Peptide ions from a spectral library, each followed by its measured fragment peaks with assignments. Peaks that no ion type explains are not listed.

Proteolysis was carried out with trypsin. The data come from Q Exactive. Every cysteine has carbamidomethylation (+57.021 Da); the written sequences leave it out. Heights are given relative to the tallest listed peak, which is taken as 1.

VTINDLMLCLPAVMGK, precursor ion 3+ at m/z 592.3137
- 133.04,0.016 [immonium C(cam)]
- 169.10,0.021 [internal-PA]
- 204.13,0.013 [y2]
- 246.13,0.016 [internal-LC-CO]
- 268.17,0.080 [internal-PAV]
- 274.12,0.015 [internal-LC]
- 301.67,0.034 [y6 2+]
- 335.17,0.110 [y3]
- 343.16,0.060 [internal-IND]
- 399.21,0.033 [internal-PAVM]
- 434.24,0.031 [y4]
- 444.21,0.019 [internal-TIND]
- 505.28,0.025 [y5]
- 525.27,0.029 [b5-H2O]
- 543.28,0.047 [b5]
- 602.33,1.000 [y6]
- 715.42,0.330 [y7]
- 787.41,0.067 [b7]
- 875.45,0.185 [y8]
Conf.: 0.99

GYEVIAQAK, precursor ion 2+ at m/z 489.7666
- 86.10,0.026 [immonium L/I]
- 136.08,0.162 [immonium Y]
- 147.11,0.019 [y1]
- 193.10,0.741 [a2]
- 200.10,0.047 [internal-AQ]
- 201.12,0.039 [y2-NH3]
- 213.16,0.020 [internal-VI]
- 218.15,0.099 [y2]
- 221.09,0.331 [b2]
- 229.12,0.045 [internal-EV]
- 265.67,0.051 [y5 2+]
- 271.14,0.031 [internal-AQA]
- 293.11,0.019 [internal-YE]
- 313.19,0.064 [internal-IAQ]
- 324.19,0.041 [internal-EVI-H2O]
- 329.18,0.108 [y3-NH3]
- 342.20,0.026 [internal-EVI]
- 346.21,0.128 [y3]
- 350.13,0.239 [b3]
- 384.22,0.056 [internal-IAQA]
- 400.22,0.036 [y4-NH3]
- 413.24,0.039 [internal-EVIA]
- 417.24,0.705 [y4]
- 421.21,0.022 [a4]
- 449.20,0.053 [b4]
- 480.76,0.044 [parent-H2O 2+]
- 530.33,0.993 [y5]
- 629.40,1.000 [y6]
- 740.43,0.151 [y7-H2O]
- 758.44,0.825 [y7]
Conf.: 0.99

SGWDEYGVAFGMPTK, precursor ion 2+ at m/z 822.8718
- 159.09,0.070 [immonium W]
- 248.16,0.013 [y2]
- 302.11,0.027 [internal-WD]
- 327.20,0.038 [y3-H2O]
- 331.14,0.034 [b3]
- 345.21,0.269 [y3]
- 428.16,0.024 [b4-H2O]
- 431.15,0.013 [internal-WDE]
- 446.17,0.055 [b4]
- 465.16,0.012 [internal-DEYG]
- 476.25,0.041 [y4]
- 533.28,0.168 [y5]
- 557.20,0.015 [b5-H2O]
- 575.21,0.031 [b5]
- 680.34,0.221 [y6]
- 751.38,0.471 [y7]
- 777.29,0.020 [b7-H2O]
- 850.45,0.133 [y8]
- 907.47,1.000 [y9]
- 1070.53,0.741 [y10]
- 1314.61,0.683 [y12]
Conf.: 0.99